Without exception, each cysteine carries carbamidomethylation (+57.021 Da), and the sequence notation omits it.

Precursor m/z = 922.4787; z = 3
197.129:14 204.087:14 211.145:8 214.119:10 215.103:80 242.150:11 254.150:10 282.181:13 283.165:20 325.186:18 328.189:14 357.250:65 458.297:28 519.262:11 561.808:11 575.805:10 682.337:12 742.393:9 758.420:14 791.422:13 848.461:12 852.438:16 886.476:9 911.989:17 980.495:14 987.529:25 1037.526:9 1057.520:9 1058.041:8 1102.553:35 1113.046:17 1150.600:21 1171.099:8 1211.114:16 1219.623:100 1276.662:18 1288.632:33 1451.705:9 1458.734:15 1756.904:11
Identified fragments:
197.129  int PV
211.145  int LP
215.103  b2
242.150  int IQ
325.186  int PVQ
328.189  b3
357.250  y3
458.297  y4
758.420  y6
886.476  y7
987.529  y8
1057.520  y18^2
1102.553  y9
1113.046  y19-NH3^2
1171.099  y20^2
1211.114  y21-NH3^2
1219.623  y21^2
1288.632  y10
1458.734  y12
1756.904  y15
Candidates:
- N[+0.9840]VLPVQGYHGIQGLWDTQNWTPLK - 0.60
- NVLPVQGYHGIQGLWDTQNWTPLK selected as M+1 - 0.25
The extra dalton could be deamidation or an isotope peak.
Source protein: Uncharacterized protein (PSYICH_LOCUS1702, A0A9P0CBI3)
Position in protein: 206-229
Species: Psylliodes chrysocephalus
Measured neutral mass: 2764.414 Da

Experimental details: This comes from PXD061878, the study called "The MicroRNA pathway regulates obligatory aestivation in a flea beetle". Species: Psylliodes chrysocephalus. Recorded for this sample: material: whole body, adult females (pool of 4). Proteins were proteolysed with trypsin. These are HCD spectra acquired on Q Exactive.